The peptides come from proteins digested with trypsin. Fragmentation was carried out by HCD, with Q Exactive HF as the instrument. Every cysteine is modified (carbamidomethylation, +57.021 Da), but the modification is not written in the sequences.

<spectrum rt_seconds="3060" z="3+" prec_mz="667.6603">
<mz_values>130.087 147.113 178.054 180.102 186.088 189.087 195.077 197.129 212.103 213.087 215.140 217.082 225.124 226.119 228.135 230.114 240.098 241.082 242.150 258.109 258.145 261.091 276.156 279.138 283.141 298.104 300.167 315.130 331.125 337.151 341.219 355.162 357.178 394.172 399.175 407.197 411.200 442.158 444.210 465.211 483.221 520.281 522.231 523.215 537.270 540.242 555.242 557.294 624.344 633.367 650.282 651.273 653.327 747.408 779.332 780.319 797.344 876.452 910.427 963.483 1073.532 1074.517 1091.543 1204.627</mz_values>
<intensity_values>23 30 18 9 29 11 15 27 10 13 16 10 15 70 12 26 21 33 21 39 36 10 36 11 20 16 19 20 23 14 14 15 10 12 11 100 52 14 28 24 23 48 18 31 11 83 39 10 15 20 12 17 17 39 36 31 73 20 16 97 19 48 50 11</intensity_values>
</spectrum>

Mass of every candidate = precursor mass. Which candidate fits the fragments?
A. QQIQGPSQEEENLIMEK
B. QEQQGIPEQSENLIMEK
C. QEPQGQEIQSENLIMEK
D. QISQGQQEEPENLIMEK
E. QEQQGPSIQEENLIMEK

Chosen: C (QEPQGQEIQSENLIMEK). Looking at matched b and y ions, we get 7 for A, 11 for B, 16 for C, 8 for D and 8 for E.

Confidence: high, 99%
Ions assigned:
130.09 → y1-NH3+
147.11 → y1+
186.09 → int. QG
189.09 → int. SE-CO
217.08 → int. SE
226.12 → int. PQ
228.14 → int. NL
230.11 → a2+
240.10 → b2-H2O+
241.08 → b2-NH3+
242.15 → int. IQ
258.11 → b2+
258.15 → y2-H2O+
261.09 → int. ME
276.16 → y2+
283.14 → int. PQG
315.13 → int. GQE
331.13 → int. SEN
337.15 → b3-H2O+
341.22 → int. NLI
355.16 → b3+
357.18 → int. ENL
407.20 → y3+
411.20 → int. PQGQ
444.21 → int. SENL
465.21 → b4-H2O+
483.22 → b4+
520.28 → y4+
522.23 → b5-H2O+
523.22 → b5-NH3+
537.27 → y9-H2O++
540.24 → b5+
633.37 → y5+
651.27 → b6-NH3+
653.33 → int. PQGQEI
747.41 → y6+
779.33 → b7-H2O+
780.32 → b7-NH3+
797.34 → b7+
876.45 → y7+
910.43 → b8+
963.48 → y8+
1073.53 → y9-H2O+
1074.52 → y9-NH3+
1091.54 → y9+
1204.63 → y10+